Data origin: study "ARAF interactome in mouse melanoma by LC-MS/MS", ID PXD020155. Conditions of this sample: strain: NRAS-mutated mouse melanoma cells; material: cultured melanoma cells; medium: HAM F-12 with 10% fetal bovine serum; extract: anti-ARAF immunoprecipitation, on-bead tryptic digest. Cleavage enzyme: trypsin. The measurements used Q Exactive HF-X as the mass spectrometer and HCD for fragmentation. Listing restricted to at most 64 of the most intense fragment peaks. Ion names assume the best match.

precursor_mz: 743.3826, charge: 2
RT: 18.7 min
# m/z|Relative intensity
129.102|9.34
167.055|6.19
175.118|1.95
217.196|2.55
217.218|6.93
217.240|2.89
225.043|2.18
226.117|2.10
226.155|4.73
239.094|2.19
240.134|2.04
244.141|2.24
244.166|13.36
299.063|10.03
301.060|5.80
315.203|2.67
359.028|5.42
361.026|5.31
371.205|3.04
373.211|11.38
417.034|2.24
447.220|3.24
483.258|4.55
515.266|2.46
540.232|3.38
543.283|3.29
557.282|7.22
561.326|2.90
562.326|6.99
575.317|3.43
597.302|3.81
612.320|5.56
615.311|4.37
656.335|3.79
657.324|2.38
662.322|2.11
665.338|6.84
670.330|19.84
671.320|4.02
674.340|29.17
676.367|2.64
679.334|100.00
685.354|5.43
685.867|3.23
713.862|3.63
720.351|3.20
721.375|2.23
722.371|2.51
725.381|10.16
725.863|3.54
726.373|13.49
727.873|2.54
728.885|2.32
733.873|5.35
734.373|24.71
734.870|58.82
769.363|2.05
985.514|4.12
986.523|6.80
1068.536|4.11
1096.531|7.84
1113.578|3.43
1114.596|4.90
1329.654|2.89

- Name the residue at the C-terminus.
  Residue: lysine (K).

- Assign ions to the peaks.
  y(3) = 373.211, y(6) = 676.367, y(10) = 1113.578, y(12) = 1329.654, y(12)(2+) = 665.338, b(2) = 244.141, b(10)(2+) = 557.282, b(12)(2+) = 670.330, y(1)-H2O = 129.102, b(10)-NH3 = 1096.531, prec-H2O(2+) = 734.373, prec-NH3(2+) = 734.870

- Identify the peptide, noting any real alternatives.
  RSESGHRGFVPEK
Confidence: fairly high, 95%

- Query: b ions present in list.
  b2, b10 and b12.